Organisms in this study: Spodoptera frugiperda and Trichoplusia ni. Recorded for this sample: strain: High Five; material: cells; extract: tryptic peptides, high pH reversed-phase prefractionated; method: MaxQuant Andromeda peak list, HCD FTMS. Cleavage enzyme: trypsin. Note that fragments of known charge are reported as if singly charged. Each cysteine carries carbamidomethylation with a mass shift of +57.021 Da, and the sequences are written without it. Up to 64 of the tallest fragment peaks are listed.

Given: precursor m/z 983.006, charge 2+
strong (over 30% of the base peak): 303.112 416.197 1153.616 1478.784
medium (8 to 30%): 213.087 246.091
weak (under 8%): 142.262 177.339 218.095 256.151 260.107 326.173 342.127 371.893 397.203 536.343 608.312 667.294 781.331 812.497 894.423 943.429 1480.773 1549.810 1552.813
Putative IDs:
* (+43.01)-AMGLAPDLPEDLYYLIK	40%
Matched peaks:
int PD	213.09
a2	218.10
b2	246.09
b3	303.11
int PDL	326.17
int PED	342.13
b4	416.20
y4	536.34
int PDLPED	667.29
y6	812.50
y9	1153.62
y12	1478.78
y13	1549.81